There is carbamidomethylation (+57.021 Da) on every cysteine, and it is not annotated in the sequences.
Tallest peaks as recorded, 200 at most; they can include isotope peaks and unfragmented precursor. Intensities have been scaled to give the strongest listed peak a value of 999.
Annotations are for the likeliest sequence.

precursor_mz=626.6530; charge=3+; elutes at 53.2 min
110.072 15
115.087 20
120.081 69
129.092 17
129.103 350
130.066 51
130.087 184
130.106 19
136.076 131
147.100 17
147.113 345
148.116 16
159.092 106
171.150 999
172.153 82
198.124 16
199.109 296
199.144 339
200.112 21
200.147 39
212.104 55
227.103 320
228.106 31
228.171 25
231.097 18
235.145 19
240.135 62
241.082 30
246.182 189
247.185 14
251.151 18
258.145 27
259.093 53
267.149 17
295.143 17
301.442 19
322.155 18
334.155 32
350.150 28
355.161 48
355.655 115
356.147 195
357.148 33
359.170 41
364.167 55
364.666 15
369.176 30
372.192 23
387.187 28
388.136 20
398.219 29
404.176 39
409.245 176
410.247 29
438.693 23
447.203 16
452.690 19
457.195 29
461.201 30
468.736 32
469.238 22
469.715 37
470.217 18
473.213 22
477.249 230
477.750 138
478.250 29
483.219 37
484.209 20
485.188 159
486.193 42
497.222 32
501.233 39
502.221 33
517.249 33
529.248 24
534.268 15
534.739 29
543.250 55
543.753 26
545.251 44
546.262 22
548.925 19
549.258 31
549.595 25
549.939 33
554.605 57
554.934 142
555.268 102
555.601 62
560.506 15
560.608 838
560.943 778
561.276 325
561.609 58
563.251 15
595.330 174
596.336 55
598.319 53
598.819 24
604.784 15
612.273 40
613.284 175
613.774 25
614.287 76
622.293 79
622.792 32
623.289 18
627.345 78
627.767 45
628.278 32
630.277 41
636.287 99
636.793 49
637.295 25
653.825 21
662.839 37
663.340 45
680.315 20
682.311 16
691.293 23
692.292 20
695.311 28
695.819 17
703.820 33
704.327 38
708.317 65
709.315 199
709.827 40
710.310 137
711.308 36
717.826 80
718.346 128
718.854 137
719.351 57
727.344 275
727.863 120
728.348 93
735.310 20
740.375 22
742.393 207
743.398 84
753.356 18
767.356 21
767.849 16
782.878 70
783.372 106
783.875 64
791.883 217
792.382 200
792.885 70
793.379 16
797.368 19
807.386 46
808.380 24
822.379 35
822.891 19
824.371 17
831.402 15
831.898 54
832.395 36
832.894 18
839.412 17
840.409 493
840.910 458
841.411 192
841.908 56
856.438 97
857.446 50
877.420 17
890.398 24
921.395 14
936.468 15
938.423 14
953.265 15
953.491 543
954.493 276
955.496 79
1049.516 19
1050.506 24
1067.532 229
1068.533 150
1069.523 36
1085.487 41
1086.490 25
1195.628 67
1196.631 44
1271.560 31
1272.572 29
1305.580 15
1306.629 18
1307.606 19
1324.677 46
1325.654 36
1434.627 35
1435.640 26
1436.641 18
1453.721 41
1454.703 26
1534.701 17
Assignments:
| m/z | ion |
|---|---|
| 147.113 | y1 +K |
| 246.182 | y2 +V |
| 409.245 | y3 +Y |
| 595.330 | y4 +W |
| 742.393 | y5 +F |
| 856.438 | y6 +N |
| 953.491 | y7 +P |
| 477.249 | y7^2 |
| 1067.532 | y8 +N |
| 534.268 | y8^2 |
| 1195.628 | y9 +K |
| 598.319 | y9^2 |
| 1324.677 | y10 +E |
| 662.839 | y10^2 |
| 1453.721 | y11 +E |
| 791.883 | y12^2 +E |
| 840.409 | y13^2 +P |
| 560.608 | y13^3 |
| 199.144 | b2 +VV |
| 129.103 | y1-18 |
| 130.087 | y1-17 |
| 228.171 | y2-18 |
| 839.412 | y6-17 |
| 936.468 | y7-17 |
| 468.736 | y7-17^2 |
| 1050.506 | y8-17 |
| 718.854 | y11-17^2 |
| 782.878 | y12-18^2 |
| 783.372 | y12-17^2 |
| 831.402 | y13-18^2 |
| 831.898 | y13-17^2 |
| 171.150 | a2 |
| 199.109 | PE-28 internal |
| 212.104 | NP internal |
| 227.103 | PE internal |
| 231.097 | EE-28 internal |
| 240.135 | EK-18 internal |
| 241.082 | EE-18 internal |
| 258.145 | EK internal |
| 259.093 | EE internal |
| 322.155 | WY-28 internal |
| 334.155 | FW internal |
| 350.150 | WY internal |
| 356.147 | PEE internal |
| 359.170 | PNF internal |
| 369.176 | EEK-18 internal |
| 387.187 | EEK internal |
| 388.136 | EEE internal |
| 469.238 | EKNP internal |
| 473.213 | NPNF internal |
| 485.188 | PEEE internal |
| 497.222 | FWY internal |
| 501.233 | EEKN internal |
| 545.251 | PNFW internal |
| 613.284 | PEEEK internal |
| 708.317 | PNFWY internal |
| 807.386 | PNFWYV internal |
| 120.081 | imm(F) |
| 136.076 | imm(Y) |
| 159.092 | imm(W) |
| 130.106 | y1-18 M+1 |
| 148.116 | y1 M+1 |
| 172.153 | a2 M+1 |
| 200.112 | PE-28 internal M+1 |
| 200.147 | b2 M+1 |
| 228.106 | PE internal M+1 |
| 247.185 | y2 M+1 |
| 357.148 | PEE internal M+1 |
| 410.247 | y3 M+1 |
| 477.750 | y7^2 M+1 |
| 478.250 | y7^2 M+2 |
| 486.193 | PEEE internal M+1 |
| 560.943 | y13^3 M+1 |
| 561.276 | y13^3 M+2 |
| 561.609 | y13^3 M+3 |
| 596.336 | y4 M+1 |
| 598.819 | y9^2 M+1 |
| 614.287 | PEEEK internal M+1 |
| 663.340 | y10^2 M+1 |
| 719.351 | y11-17^2 M+1 |
| 743.398 | y5 M+1 |
| 783.875 | y12-17^2 M+1 |
| 792.382 | y12^2 M+1 |
| 792.885 | y12^2 M+2 |
| 832.395 | y13-17^2 M+1 |
| 832.894 | y13-17^2 M+2 |
| 840.910 | y13^2 M+1 |
| 841.411 | y13^2 M+2 |
| 841.908 | y13^2 M+3 |
| 857.446 | y6 M+1 |
| 954.493 | y7 M+1 |
| 955.496 | y7 M+2 |
| 1068.533 | y8 M+1 |
| 1196.631 | y9 M+1 |
Best candidate: VVPEEEKNPNFWYVK, very strong, 99%
Modified residues: none
Calculated monoisotopic mass: 1876.9359 Da
Bond coverage: 13 of 14
From protein: Intestinal-type alkaline phosphatase isoform X1 (alpi.2, A0AC58IF05)
Taxon: Danio rerio
Neutral mass: 1876.937 Da
Cleavage: one end was not made by the enzyme
Residues whose order the peaks leave open: none

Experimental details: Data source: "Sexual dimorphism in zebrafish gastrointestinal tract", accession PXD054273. The specimen is from Danio rerio. Sample conditions: material: gastrointestinal tract. Proteins were subjected to digestion with trypsin. Setup: Q Exactive HF, HCD.